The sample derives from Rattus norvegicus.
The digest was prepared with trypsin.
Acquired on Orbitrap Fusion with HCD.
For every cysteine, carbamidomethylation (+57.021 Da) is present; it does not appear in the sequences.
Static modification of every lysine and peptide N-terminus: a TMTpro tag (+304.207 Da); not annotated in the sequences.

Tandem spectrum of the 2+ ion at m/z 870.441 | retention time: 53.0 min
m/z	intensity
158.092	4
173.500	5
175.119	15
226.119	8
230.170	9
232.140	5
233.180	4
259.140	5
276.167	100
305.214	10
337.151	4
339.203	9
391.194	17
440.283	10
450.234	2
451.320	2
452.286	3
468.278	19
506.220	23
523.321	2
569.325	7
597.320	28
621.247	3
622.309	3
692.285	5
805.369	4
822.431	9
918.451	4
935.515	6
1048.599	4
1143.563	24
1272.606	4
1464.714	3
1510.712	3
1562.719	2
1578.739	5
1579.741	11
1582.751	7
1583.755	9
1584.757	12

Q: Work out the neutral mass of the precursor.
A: The expression (m/z − 1.00728) × 2 evaluates to 1738.867 Da.

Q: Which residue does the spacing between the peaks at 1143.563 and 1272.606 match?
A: Gap of 129.043 observed, consistent with residue mass 129.043 for glutamate (E).

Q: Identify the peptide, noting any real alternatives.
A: YEPQLLADDDTR [0.99]

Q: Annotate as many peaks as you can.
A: y1 = 175.12, y2 = 276.17, y3 = 391.19, y4 = 506.22, y5 = 621.25, y6 = 692.29, y7 = 805.37, y8 = 918.45, y10 = 1143.56, y11 = 1272.61, b1 = 468.28, b2 = 597.32, b4 = 822.43, b5 = 935.52, b6 = 1048.60, b10 = 1464.71, y1-NH3 = 158.09, y2-NH3 = 259.14, a1 = 440.28, a2 = 569.33, internal PQ = 226.12, internal PQL = 339.20, internal PQLL = 452.29, internal PQLLA = 523.32, tag ion = 305.21